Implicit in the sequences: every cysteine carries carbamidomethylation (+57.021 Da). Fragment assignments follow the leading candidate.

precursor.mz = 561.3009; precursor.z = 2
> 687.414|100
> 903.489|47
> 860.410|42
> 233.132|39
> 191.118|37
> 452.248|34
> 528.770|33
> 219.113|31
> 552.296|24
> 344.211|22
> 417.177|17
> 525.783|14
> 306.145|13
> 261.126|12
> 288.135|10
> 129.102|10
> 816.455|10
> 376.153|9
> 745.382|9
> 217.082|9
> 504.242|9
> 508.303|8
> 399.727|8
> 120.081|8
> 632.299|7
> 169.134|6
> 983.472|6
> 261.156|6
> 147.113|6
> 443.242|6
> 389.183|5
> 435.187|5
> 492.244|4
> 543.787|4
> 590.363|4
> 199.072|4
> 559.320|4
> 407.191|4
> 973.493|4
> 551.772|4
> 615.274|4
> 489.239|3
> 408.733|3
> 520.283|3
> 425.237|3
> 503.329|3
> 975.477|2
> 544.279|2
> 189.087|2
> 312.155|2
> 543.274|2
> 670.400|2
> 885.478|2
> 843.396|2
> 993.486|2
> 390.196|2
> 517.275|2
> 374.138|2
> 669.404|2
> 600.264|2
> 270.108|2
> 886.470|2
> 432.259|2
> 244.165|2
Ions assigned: 147.113 = y1 +K | 503.329 = y4 +SLR | 590.363 = y5 +S | 687.414 = y6 +P | 344.211 = y6^2 | 816.455 = y7 +E | 408.733 = y7^2 | 903.489 = y8 +S | 452.248 = y8^2 | 525.783 = y9^2 +F | 219.113 = b2 +AF | 306.145 = b3 +S | 435.187 = b4 +E | 129.102 = y1-18 | 669.404 = y6-18 | 399.727 = y7-18^2 | 885.478 = y8-18 | 886.470 = y8-17 | 443.242 = y8-18^2 | 288.135 = b3-18 | 417.177 = b4-18 | 191.118 = a2 | 407.191 = a4 | 552.296 = parent-18^2 | 189.087 = int SE-28 | 199.072 = int SE-18 | 217.082 = int SE | 120.081 = F immonium
Sequence: AFSEPSSLRK
P(correct): 0.99
Other candidates: none close
Theoretical neutral mass: 1120.5877 Da
Mass error: -0.4 ppm
Bonds covered: 7 of 9
Measured neutral mass: 1120.587 Da
Order not fixed by the main ion series: S7-R9

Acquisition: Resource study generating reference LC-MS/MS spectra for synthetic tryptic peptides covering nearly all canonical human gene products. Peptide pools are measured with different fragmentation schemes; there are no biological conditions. Experimental condition: run type: standard. Fragmentation used: HCD. The sample consists of synthetic peptides.